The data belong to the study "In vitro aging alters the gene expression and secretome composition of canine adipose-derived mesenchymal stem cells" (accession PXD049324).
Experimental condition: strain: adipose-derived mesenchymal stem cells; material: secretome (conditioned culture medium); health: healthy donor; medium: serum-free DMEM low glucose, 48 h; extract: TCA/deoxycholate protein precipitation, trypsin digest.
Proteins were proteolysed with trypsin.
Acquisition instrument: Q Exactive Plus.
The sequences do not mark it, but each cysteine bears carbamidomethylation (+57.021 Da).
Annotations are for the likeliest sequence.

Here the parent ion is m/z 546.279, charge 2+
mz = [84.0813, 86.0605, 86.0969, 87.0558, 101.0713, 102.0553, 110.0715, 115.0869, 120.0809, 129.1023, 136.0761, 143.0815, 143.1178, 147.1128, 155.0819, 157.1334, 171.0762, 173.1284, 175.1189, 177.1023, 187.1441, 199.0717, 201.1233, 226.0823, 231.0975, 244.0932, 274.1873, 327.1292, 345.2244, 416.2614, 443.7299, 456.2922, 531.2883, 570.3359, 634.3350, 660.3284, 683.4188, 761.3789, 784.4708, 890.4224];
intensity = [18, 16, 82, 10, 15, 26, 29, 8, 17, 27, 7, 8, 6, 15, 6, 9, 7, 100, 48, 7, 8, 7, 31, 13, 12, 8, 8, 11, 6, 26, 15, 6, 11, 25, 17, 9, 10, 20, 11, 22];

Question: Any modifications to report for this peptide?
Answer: Yes, it is modified: oxidation on M6.

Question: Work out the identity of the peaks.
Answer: 175.1189 [y1], 274.1873 [y2], 634.3350 [y5], 244.0932 [b2], 456.2922 [y4-CH4SO], 570.3359 [y5-CH4SO], 683.4188 [y6-CH4SO], 784.4708 [y7-CH4SO], 226.0823 [b2-H2O], 327.1292 [b3-H2O], 102.0553 [a1], 86.0969 [L/I immonium], 87.0558 [N immonium]

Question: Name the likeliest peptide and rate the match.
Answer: ENTLNM[+15.9949]VVR
How sure: 99%

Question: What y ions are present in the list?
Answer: y1, y2 and y5.

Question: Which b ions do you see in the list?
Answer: b2.

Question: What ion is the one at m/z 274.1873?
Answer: At m/z 274.1873 the ion is y2, which denotes the last 2 residues (VR), charge 1+.

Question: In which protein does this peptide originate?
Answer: Serine protease HTRA1 (HTRA1, A0A8C0RQ32), residues 460 to 468.